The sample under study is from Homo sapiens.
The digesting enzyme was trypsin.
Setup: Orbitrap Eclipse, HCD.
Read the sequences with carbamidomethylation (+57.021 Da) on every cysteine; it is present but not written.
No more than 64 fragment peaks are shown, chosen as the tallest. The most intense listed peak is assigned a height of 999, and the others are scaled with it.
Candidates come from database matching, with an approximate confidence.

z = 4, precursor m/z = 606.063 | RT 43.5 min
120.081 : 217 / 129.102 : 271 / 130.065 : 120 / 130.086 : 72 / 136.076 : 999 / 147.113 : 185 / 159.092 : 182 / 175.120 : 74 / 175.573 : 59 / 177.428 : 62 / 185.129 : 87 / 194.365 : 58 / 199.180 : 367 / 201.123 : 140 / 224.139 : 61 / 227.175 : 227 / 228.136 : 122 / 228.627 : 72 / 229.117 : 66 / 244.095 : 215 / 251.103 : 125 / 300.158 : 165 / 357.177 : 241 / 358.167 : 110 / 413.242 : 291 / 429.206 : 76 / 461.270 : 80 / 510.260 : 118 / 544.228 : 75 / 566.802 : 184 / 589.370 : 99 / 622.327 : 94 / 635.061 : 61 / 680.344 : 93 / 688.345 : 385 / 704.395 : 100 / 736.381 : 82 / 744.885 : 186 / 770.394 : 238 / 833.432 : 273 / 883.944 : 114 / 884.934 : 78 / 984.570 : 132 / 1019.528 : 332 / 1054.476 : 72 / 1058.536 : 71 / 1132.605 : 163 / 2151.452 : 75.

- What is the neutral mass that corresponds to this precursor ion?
  Applying (m/z − 1.00728) × 4 yields 2420.223 Da.

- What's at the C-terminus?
  Lysine, written K.

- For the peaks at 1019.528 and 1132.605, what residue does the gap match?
  The peaks are 113.077 apart, matching leucine or isoleucine (L/I) with residue mass 113.084.

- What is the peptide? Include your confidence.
  ILADLEDYLNELWEDKEGKK [99%]

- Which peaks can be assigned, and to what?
  147.11 is y1; 461.27 is y4; 589.37 is y5; 704.40 is y6; 833.43 is y7; 1019.53 is y8; 510.26 is y8++; 1132.61 is y9; 566.80 is y9++; 688.35 is y11++; 744.89 is y12++; 883.94 is y14++; 227.18 is b2; 413.24 is b4; 770.39 is b7; 129.10 is y1-H2O; 130.09 is y1-NH3; 622.33 is y10-H2O++; 736.38 is y12-NH3++; 199.18 is a2; 185.13 is LA internal; 201.12 is DL-CO internal; 228.14 is LN internal; 229.12 is DL internal; 244.10 is NE internal; 300.16 is LAD internal; 357.18 is LNE internal; 136.08 is imm(Y); 159.09 is imm(W)